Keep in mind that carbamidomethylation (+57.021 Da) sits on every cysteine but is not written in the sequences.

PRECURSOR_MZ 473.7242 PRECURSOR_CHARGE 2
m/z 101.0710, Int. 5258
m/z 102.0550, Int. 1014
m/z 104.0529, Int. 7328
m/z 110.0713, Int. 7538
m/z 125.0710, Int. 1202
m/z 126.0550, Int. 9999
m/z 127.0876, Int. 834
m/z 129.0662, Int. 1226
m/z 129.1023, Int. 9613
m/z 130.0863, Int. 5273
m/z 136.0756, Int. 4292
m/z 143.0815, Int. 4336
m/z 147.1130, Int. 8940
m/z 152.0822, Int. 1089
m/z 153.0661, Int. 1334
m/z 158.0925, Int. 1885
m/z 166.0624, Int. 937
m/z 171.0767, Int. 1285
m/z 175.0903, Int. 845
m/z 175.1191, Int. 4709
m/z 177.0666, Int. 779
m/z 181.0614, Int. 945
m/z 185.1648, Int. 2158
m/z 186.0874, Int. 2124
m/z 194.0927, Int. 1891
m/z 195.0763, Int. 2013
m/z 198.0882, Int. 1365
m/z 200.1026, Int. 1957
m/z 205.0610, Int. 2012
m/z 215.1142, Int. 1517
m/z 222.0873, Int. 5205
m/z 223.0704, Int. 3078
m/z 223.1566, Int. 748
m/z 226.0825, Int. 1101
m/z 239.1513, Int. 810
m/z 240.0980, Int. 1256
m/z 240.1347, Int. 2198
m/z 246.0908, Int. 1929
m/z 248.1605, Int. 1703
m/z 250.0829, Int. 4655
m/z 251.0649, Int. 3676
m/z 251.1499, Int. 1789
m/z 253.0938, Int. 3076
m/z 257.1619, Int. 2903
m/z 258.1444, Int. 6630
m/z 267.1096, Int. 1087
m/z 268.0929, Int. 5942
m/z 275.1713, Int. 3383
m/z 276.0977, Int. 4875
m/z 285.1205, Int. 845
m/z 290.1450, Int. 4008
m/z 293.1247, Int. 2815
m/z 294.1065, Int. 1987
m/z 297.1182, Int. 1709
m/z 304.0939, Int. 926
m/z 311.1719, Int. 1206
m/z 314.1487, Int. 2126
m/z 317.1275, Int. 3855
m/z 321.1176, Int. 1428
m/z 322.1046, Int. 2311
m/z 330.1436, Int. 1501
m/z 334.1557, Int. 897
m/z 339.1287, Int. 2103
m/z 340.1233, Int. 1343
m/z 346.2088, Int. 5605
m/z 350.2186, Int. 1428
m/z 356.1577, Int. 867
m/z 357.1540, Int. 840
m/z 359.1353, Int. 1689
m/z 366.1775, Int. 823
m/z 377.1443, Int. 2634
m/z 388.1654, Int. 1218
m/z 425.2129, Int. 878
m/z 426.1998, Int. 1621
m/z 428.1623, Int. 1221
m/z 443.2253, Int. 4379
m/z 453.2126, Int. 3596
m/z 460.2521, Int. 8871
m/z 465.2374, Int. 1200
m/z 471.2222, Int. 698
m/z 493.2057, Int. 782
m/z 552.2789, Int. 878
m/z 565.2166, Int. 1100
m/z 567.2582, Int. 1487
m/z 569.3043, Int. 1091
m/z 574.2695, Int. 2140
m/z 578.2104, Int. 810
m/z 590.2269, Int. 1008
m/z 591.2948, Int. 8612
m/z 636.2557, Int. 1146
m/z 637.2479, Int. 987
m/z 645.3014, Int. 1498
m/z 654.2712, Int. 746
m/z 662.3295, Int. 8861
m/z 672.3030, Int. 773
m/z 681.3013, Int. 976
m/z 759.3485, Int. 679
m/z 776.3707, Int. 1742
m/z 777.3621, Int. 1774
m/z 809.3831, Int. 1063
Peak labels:
101.0710 imm(Q)
104.0529 imm(M)
129.1023 y1-H2O
130.0863 y1-NH3
143.0815 a1
147.1130 y1
171.0767 b1
257.1619 y2-H2O
258.1444 y2-NH3
267.1096 b2-H2O
268.0929 b2-NH3
275.1713 y2
285.1205 b2
314.1487 int NAQ
317.1275 int NAM
339.1287 b3-NH3
346.2088 y3
356.1577 b3
388.1654 int AMNA
443.2253 y4-NH3
460.2521 y4
574.2695 y5-NH3
591.2948 y5
645.3014 y6-NH3
654.2712 b6-H2O
662.3295 y6
759.3485 y7-NH3
776.3707 y7
Call: [+42.0106]-QNAMNAQK
Probability: 85%
Elemental formula: C37H63N13O14S; Explained intensity: 45%; Cleavages seen: 7 of 7; Stretches of unproven order: none

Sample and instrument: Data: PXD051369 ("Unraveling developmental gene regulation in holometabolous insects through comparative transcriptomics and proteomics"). Source species: Bombyx mori. Experimental condition: material: whole animal; time: egg, freshly laid (white); stage: egg. The protein sample was treated with trypsin for digestion. Note that the data were acquired on Orbitrap Exploris 480 with HCD fragmentation.